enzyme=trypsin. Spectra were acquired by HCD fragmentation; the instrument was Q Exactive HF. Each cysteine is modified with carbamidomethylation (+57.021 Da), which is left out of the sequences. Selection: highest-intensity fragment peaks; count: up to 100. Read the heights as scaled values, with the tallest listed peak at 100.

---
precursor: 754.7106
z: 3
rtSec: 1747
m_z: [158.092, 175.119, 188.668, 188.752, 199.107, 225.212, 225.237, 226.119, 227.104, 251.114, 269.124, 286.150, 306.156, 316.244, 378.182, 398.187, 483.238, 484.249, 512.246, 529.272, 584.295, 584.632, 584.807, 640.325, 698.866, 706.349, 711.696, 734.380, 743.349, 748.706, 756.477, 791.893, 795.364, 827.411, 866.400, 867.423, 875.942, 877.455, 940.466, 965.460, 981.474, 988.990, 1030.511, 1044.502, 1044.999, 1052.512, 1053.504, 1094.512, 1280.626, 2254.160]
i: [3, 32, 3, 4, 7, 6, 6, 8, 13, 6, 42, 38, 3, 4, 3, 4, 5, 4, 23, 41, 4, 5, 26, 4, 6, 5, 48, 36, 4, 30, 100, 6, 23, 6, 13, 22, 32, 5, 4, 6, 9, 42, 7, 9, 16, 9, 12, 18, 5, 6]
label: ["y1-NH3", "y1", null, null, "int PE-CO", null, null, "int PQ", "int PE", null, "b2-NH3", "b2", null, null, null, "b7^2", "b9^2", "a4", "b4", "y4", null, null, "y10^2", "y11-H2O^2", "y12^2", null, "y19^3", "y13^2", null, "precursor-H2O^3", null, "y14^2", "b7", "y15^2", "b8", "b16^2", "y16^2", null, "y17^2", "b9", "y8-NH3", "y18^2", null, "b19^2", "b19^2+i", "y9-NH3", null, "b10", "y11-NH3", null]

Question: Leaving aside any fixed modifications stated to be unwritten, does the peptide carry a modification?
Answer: No, none.

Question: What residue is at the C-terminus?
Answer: R = arginine.

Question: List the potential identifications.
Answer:
- ERPEPADAVEVASRPEPQER (0.99)